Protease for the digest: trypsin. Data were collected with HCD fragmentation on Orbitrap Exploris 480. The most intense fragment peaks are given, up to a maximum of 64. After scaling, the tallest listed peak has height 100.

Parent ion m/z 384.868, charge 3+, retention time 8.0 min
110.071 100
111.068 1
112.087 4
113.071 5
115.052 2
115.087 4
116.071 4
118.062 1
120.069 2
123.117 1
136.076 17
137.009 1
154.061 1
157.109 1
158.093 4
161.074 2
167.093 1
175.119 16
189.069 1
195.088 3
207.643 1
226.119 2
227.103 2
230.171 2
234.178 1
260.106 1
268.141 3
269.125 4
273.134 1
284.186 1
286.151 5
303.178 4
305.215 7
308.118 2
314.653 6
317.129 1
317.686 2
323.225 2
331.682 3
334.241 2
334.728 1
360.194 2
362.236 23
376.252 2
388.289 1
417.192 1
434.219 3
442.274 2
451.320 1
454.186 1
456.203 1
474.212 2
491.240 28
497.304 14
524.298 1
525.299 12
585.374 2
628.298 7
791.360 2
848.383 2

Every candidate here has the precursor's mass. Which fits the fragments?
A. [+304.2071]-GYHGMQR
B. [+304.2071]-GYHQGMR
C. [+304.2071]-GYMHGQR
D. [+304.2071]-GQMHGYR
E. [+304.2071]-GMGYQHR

Option A, [+304.2071]-GYHGMQR.

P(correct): 0.99
Interpreted peaks: 110.071 is imm(H) | 112.087 is imm(R-NH3) | 136.076 is imm(Y) | 157.109 is y1-H2O | 158.093 is y1-NH3 | 161.074 is int(GM-CO) | 167.093 is int(HG-CO) | 175.119 is y1 | 189.069 is int(GM) | 195.088 is int(HG) | 260.106 is int(MQ) | 286.151 is y2-NH3 | 303.178 is y2 | 305.215 is whole tag | 314.653 is y5²⁺ | 317.129 is int(GMQ) | 331.682 is b3²⁺ | 334.241 is a1 | 360.194 is b4²⁺ | 362.236 is b1 | 417.192 is y3-NH3 | 434.219 is y3 | 454.186 is int(HGMQ) | 474.212 is y4-NH3 | 491.240 is y4 | 497.304 is a2 | 525.299 is b2 | 628.298 is y5 | 791.360 is y6